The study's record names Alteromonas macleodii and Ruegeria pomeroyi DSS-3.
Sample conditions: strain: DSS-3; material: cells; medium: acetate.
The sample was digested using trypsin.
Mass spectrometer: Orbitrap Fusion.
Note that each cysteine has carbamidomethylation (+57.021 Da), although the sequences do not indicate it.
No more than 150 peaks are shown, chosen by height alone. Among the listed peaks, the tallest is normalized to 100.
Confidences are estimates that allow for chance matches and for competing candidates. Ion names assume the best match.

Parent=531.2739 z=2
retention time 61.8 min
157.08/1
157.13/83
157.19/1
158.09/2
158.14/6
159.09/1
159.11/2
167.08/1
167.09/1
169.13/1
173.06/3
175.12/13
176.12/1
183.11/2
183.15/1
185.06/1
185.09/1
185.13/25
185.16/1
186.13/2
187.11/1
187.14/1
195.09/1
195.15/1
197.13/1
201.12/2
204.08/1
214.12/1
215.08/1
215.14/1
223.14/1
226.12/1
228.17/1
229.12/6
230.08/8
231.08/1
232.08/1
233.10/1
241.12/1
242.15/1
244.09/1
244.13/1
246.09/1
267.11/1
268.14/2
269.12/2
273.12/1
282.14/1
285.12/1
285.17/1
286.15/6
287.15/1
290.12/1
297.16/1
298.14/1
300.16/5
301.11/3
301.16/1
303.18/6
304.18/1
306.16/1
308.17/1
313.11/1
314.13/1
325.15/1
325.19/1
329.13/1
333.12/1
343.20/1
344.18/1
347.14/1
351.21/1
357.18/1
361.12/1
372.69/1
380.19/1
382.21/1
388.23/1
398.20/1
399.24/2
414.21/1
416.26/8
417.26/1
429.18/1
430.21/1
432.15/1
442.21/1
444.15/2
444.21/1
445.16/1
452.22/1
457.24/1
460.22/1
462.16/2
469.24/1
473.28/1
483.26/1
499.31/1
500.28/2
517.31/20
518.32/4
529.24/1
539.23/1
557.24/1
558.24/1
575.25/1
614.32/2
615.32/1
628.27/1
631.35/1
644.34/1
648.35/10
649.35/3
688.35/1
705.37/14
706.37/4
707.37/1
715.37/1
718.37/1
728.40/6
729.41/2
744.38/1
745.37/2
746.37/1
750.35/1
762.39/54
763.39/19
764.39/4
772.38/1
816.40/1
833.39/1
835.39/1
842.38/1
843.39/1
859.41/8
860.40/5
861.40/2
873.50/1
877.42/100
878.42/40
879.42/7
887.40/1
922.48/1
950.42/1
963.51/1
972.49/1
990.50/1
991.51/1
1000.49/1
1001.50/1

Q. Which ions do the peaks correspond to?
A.
ion	m/z
y(8)	877.42
a(2)	157.13
y(7)	762.39
y(8) iso1	878.42
b(2)	185.13
y(4)	517.31
y(7) iso1	763.39
y(6)	705.37
y(1)	175.12
y(5)	648.35
y(8)-H2O	859.41
internal DGG	230.08
y(3)	416.26
y(8) iso2	879.42
y(2)	303.18
internal LD	229.12
y(2)-NH3	286.15
a(2) iso1	158.14
b(3)	300.16
y(6) iso1	706.37
y(7) iso2	764.39
internal DG	173.06
y(5) iso1	649.35
internal LD-CO	201.12
y(7)-NH3	745.37
y(3)-NH3	399.24
y(1)-NH3	158.09
y(4)-NH3	500.28
b(2) iso1	186.13
y(3) iso1	417.26
internal TL	215.14
internal DGGM	361.12
y(9)	990.50
internal LQ	242.15
internal TL-CO	187.14
y(7)-H2O	744.38
internal MT	233.10
internal TL-H2O	197.13
y(6)-H2O²⁺	344.18
internal GGMT	347.14
internal TLQ	343.20
y(9)-H2O	972.49
internal MT-H2O	215.08
y(6)-NH3	688.35
y(7)-NH3 iso1	746.37
y(6) iso2	707.37
internal GMT	290.12
internal GGM	246.09
b(3) iso1	301.16
y(9) iso1	991.51
b(3)-H2O	282.14
y(1) iso1	176.12
y(2)-H2O	285.17
internal DGG iso1	231.08
internal TLQ-H2O	325.19
y(2) iso1	304.18
b(7)-H2O	628.27
b(4)	357.18
y(8)-H2O²⁺	430.21
y(7)-H2O²⁺	372.69

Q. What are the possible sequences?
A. ALDGGMTLQR
Estimated probability: 99%